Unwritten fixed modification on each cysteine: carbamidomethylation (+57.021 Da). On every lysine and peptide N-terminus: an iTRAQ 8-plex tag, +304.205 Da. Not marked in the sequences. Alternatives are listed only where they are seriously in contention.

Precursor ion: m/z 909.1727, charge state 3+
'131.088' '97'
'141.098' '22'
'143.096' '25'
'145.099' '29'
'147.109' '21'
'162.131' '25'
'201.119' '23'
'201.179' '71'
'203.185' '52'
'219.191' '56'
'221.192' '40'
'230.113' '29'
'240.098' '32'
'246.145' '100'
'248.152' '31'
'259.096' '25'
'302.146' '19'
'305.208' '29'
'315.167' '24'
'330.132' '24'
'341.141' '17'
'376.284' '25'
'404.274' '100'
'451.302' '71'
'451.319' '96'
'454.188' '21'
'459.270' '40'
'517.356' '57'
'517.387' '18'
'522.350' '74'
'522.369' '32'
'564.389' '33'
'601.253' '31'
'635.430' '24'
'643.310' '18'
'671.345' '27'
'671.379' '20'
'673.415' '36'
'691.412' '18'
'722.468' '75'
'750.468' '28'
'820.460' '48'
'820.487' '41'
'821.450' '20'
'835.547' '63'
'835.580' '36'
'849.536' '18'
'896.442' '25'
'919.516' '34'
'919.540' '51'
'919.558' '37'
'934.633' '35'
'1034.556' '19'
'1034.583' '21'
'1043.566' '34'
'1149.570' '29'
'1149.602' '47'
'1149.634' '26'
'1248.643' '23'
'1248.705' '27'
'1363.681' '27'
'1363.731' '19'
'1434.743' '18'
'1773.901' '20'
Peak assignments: 305.208 [intact tag], 376.284 [a1+], 404.274 [b1+], 451.319 [y1+], 517.356 [b2+], 522.350 [y2+], 635.430 [y3+], 673.415 [b4-H2O+], 691.412 [b4+], 722.468 [y4+], 820.460 [b5+], 835.547 [y5+], 919.540 [b6+], 934.633 [y6+], 1034.556 [b7+], 1149.602 [b8+], 1248.643 [b9+], 1363.681 [b10+], 1434.743 [b11+], 1773.901 [b14-H2O+]
Proposed sequence: VLSSEVN[+0.9840]DVDATQQVLSLAK
Match probability: 0.99
Mods: deamidation on N7
Monoisotopic mass: 2724.5007 Da
Precursor error: -1.6 ppm
Explained intensity: 38%
Backbone bonds with an ion: 16 of 19
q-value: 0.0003
Observed mass: 2724.496 Da
Order not fixed by the main ion series: T12-Q14

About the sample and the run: Sample: Arachis hypogaea. Sample conditions: run type: fraction series; material: shell; extract: high-pH reversed-phase peptide fraction; itraq channels: mixed treatment conditions. Peptides were produced with trypsin as the protease. Instrument: TripleTOF 5600.